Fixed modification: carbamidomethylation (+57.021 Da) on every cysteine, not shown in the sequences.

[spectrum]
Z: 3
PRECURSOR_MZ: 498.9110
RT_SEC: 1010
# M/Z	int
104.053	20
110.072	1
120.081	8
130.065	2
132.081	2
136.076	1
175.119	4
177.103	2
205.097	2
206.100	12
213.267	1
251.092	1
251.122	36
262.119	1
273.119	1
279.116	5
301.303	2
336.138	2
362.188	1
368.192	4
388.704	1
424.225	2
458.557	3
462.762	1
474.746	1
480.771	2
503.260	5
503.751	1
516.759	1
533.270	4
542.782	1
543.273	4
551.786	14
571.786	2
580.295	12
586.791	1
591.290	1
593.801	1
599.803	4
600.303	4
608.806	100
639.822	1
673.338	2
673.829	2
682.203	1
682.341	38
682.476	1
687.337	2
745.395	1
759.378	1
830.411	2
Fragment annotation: y1 +R (175.12) | y5 (533.27) | y7²⁺ +SR (388.70) | y8²⁺ +A (424.23) | y9²⁺ +T (474.75) | y10²⁺ +G (503.26) | y11²⁺ +P (551.79) | y12²⁺ +G (580.30) | y13²⁺ +G (608.81) | y14²⁺ +F (682.34) | b2 +MF (279.12) | b3 +G (336.14) | y7-NH3 (759.38) | y8-NH3 (830.41) | y11-H2O²⁺ (542.78) | y11-NH3²⁺ (543.27) | y12-NH3²⁺ (571.79) | y13-H2O²⁺ (599.80) | y14-H2O²⁺ (673.34) | y14-NH3²⁺ (673.83) | a2 (251.12) | FG-CO internal (177.10) | FG internal (205.10) | FGG internal (262.12) | M immonium (104.05) | F immonium (120.08) | y13-H2O²⁺+i (600.30)
Ranked matches:
#1 MFGGPGTASRPSSSR - 0.99
Modifications: none
Chemical formula: C61H99N21O21S
Precursor mass error: +4.4 ppm
Intensity explained: 85%
Bond coverage: 10 of 14
Protein match: Vimentin (VIM, P08670)
Residues: 14-28
Taxon: Homo sapiens
Order taken from the database: S9-R10, P11-S14

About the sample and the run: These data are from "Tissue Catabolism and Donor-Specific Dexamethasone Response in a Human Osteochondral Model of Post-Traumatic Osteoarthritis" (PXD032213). Sample from Homo sapiens. Recorded for this sample: material: articular cartilage; clinical group: normal (Collins grade 0-1); treatment: no treatment; time: 21 days culture; medium: low-glucose phenol red-free DMEM. Cleavage enzyme: trypsin. Fragmentation by HCD; spectra measured on Q Exactive HF-X.